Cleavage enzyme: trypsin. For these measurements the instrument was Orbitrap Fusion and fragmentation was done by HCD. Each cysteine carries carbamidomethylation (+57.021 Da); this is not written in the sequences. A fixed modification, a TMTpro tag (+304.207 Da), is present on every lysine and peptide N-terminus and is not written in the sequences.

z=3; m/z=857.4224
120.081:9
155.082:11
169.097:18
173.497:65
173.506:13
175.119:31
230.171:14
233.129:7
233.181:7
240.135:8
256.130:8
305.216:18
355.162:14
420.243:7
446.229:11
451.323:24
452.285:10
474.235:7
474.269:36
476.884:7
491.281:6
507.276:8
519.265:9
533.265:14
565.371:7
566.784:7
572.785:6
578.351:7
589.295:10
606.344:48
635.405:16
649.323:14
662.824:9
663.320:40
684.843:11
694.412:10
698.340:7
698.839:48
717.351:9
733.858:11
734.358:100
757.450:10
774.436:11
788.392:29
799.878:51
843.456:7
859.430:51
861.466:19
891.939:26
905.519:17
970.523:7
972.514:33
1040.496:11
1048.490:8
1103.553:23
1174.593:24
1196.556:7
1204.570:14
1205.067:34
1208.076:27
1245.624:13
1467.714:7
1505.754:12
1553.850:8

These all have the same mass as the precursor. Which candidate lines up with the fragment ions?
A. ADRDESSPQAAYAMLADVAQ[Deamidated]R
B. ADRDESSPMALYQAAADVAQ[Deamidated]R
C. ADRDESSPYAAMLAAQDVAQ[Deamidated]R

Answer: C

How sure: 0.95
Peaks accounted for:
734.358  b11^2
799.878  b12^2
859.430  y8
698.839  b10^2
663.320  b9^2
474.269  y4
972.514  y9
175.119  y1
788.392  y7
891.939  b14^2
1174.593  y11
1103.553  y10
305.216  tag ion
533.265  b7^2
1245.624  y12
1505.754  y14
1040.496  y19^2
446.229  b5^2
589.295  y5
717.351  y6
1048.490  b7-NH3
1467.714  b11
491.281  b2
572.785  b8-H2O^2